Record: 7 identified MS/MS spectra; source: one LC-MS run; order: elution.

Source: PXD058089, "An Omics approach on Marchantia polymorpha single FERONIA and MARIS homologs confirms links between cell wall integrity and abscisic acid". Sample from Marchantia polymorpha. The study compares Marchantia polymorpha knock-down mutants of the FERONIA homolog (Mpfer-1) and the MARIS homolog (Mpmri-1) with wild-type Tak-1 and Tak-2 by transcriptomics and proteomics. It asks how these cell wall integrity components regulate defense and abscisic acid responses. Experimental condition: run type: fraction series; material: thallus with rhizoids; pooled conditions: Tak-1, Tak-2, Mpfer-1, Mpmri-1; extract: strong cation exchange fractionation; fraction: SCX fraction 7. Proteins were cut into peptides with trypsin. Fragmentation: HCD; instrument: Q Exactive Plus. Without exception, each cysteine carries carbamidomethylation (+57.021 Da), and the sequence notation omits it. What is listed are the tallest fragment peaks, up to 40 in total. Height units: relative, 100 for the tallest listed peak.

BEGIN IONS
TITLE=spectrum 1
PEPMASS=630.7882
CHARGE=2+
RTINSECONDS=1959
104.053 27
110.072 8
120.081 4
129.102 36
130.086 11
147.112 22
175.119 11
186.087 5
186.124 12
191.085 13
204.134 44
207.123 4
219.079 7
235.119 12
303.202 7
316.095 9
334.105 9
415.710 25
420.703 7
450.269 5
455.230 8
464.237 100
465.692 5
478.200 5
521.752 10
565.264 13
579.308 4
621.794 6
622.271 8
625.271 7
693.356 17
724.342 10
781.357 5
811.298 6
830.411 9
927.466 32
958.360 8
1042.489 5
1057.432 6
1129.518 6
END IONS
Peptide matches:
#1 MSDPHNEFVGK | 99%
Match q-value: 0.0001
Peak annotations: {"147.112": "y1", "204.134": "y2", "303.202": "y3", "450.269": "y4", "579.308": "y5", "693.356": "y6", "830.411": "y7", "415.710": "y7++", "927.466": "y8", "464.237": "y8++", "1042.489": "y9", "521.752": "y9++", "1129.518": "y10", "565.264": "y10++", "219.079": "b2", "334.105": "b3", "811.298": "b7", "958.360": "b8", "1057.432": "b9", "129.102": "y1-H2O", "130.086": "y1-NH3", "186.124": "y2-H2O", "455.230": "y8-H2O++", "316.095": "b3-H2O", "191.085": "a2", "622.271": "parent-NH3++", "207.123": "internal-PH-CO", "235.119": "internal-PH", "478.200": "internal-PHNE", "625.271": "internal-PHNEF", "724.342": "internal-PHNEFV", "104.053": "immonium M", "110.072": "immonium H", "120.081": "immonium F"}

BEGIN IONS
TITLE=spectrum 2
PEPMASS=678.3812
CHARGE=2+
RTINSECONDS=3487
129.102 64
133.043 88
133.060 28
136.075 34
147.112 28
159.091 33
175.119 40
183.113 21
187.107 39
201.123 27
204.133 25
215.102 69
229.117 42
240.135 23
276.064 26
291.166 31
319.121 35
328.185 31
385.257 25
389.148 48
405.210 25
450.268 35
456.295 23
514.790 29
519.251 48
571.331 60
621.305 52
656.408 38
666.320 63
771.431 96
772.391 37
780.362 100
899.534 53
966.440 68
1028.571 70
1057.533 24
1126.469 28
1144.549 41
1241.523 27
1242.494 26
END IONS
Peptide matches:
#1 DVIEKDSLAPIR | 99%
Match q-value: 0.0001
Peak annotations: {"175.119": "y1", "385.257": "y3", "456.295": "y4", "656.408": "y6", "771.431": "y7", "899.534": "y8", "450.268": "y8++", "1028.571": "y9", "514.790": "y9++", "571.331": "y10++", "215.102": "b2", "328.185": "b3", "187.107": "a2"}

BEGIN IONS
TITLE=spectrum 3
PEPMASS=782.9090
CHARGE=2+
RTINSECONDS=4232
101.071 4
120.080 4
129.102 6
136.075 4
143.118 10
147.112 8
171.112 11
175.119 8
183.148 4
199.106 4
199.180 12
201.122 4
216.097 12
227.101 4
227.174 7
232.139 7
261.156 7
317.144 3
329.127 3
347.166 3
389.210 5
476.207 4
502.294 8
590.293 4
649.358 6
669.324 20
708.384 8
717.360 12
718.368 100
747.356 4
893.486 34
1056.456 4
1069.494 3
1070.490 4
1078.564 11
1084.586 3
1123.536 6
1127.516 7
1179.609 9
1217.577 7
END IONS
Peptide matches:
#1 AVSQTGQPFFLQNK | 99%
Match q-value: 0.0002
Peak annotations: {"147.112": "y1", "261.156": "y2", "389.210": "y3", "502.294": "y4", "649.358": "y5", "893.486": "y7", "1078.564": "y9", "1179.609": "y10", "171.112": "b2", "129.102": "y1-H2O", "143.118": "a2", "317.144": "internal-SQT", "101.071": "immonium Q", "120.080": "immonium F"}

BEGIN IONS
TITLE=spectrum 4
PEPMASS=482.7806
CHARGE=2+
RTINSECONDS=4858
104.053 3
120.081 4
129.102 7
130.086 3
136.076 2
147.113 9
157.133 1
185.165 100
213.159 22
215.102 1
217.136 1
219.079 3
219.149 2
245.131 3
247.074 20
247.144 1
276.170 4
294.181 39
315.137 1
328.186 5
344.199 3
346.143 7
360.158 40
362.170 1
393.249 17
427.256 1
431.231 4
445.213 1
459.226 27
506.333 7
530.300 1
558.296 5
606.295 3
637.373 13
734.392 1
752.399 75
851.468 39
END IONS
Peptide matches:
#1 IVDMLVFK | 99%
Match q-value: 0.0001
Peak annotations: {"147.113": "y1", "294.181": "y2", "393.249": "y3", "506.333": "y4", "637.373": "y5", "752.399": "y6", "851.468": "y7", "213.159": "b2", "328.186": "b3", "459.226": "b4", "129.102": "y1-H2O", "130.086": "y1-NH3", "276.170": "y2-H2O", "734.392": "y6-H2O", "185.165": "a2", "431.231": "a4", "215.102": "internal-VD", "217.136": "internal-ML-CO", "219.079": "internal-DM-CO", "219.149": "internal-VF-CO", "245.131": "internal-ML", "247.074": "internal-DM", "247.144": "internal-VF", "344.199": "internal-MLV", "346.143": "internal-VDM", "360.158": "internal-DML", "104.053": "immonium M", "120.081": "immonium F"}

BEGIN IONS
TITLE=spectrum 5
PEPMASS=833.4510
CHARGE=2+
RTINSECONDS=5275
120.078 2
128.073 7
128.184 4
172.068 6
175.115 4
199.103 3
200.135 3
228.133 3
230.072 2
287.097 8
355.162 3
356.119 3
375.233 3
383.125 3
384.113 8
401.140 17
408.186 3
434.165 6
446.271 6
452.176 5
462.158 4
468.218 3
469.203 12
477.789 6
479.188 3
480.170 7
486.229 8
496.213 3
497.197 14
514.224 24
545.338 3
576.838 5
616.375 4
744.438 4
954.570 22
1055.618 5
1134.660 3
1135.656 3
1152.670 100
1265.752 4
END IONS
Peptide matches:
#1 NGDNLPTPLQAVASLR | 99%
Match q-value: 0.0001
Peak annotations: {"375.233": "y3", "446.271": "y4", "545.338": "y5", "616.375": "y6", "744.438": "y7", "954.570": "y9", "477.789": "y9++", "1055.618": "y10", "1152.670": "y11", "576.838": "y11++", "1265.752": "y12", "287.097": "b3", "401.140": "b4", "514.224": "b5", "1134.660": "y11-H2O", "384.113": "b4-NH3", "496.213": "b5-H2O", "497.197": "b5-NH3", "486.229": "a5", "228.133": "internal-NL", "1135.656": "y11-H2O M+1"}

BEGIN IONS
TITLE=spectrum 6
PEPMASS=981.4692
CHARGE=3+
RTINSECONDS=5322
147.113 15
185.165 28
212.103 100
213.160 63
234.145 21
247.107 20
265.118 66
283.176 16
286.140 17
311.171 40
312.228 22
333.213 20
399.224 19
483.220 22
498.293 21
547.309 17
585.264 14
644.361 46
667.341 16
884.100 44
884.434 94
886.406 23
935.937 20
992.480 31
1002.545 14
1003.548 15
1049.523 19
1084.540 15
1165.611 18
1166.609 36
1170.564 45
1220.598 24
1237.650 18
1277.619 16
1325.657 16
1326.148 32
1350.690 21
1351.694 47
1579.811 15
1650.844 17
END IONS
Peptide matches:
#1 EYPNVGDAILVADMSSNFCSKPVDVSK | 90%
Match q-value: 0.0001
Peak annotations: {"147.113": "y1", "234.145": "y2", "333.213": "y3", "547.309": "y5", "644.361": "y6", "886.406": "y16++", "935.937": "y17++", "992.480": "y18++", "1084.540": "y20++", "1170.564": "y22++", "1325.657": "y25++", "884.100": "y25+++", "585.264": "b5-H2O", "265.118": "a2", "286.140": "internal-VAD", "311.171": "internal-PNV", "399.224": "internal-LVAD", "483.220": "internal-PNVGD", "884.434": "y25+++ M+1", "1326.148": "y25++ M+1"}

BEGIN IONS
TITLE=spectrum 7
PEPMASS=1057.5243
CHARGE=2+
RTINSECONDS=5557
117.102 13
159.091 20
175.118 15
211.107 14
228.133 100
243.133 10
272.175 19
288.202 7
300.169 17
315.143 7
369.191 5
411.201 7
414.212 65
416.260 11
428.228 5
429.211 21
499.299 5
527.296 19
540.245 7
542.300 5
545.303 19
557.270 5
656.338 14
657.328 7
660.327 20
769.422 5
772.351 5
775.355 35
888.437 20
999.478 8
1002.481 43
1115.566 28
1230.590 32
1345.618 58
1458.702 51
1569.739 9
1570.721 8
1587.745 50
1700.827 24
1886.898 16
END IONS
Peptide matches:
#1 VQWLELDDLNIDDEQLR | 99%
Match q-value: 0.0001
Peak annotations: {"175.118": "y1", "288.202": "y2", "416.260": "y3", "545.303": "y4", "660.327": "y5", "775.355": "y6", "888.437": "y7", "1002.481": "y8", "1115.566": "y9", "1230.590": "y10", "1345.618": "y11", "1458.702": "y12", "1587.745": "y13", "1700.827": "y14", "1886.898": "y15", "228.133": "b2", "414.212": "b3", "527.296": "b4", "656.338": "b5", "769.422": "b6", "999.478": "b8", "1569.739": "b13", "1570.721": "y13-NH3", "211.107": "b2-NH3", "499.299": "a4", "243.133": "internal-LE", "272.175": "internal-WL-CO", "300.169": "internal-WL", "315.143": "internal-QW", "411.201": "internal-WLE-H2O", "428.228": "internal-QWL", "429.211": "internal-WLE", "557.270": "internal-QWLE", "159.091": "immonium W"}